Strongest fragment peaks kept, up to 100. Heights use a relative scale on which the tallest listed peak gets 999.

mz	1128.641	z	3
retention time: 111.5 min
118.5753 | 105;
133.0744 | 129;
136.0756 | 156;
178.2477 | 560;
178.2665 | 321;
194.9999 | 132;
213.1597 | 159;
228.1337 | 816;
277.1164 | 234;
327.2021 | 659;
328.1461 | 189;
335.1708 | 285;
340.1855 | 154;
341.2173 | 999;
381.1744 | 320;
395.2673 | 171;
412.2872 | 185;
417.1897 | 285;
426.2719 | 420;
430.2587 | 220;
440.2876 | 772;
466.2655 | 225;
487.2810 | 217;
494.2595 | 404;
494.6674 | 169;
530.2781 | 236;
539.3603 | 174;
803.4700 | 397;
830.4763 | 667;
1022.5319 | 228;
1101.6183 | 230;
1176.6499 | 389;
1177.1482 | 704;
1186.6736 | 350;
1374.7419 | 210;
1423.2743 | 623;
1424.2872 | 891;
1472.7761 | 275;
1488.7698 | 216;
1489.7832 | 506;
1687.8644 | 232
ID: INLVVPGPELPLVN[Deamidated]GITSVFHSVGIPVFGPSVK
How sure: 75%
Measured neutral mass: 3382.901 Da
Fragment ions:
ion	m/z
b2	228.13
NLV internal	327.20
PEL internal	340.19
b3	341.22
PGPE internal	381.17
a4	412.29
NLVV internal	426.27
y4	430.26
b4	440.29
y5	487.28
PGPEL internal	494.26
b5	539.36
y8	830.48
y23++	1176.65
y23++ 13C	1177.15
y12	1186.67
y27++	1374.74
y28++	1423.27

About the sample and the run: Recorded for this sample: organism: Saccharomyces cerevisiae. The proteins had been digested by trypsin. Method used for fragmentation: HCD.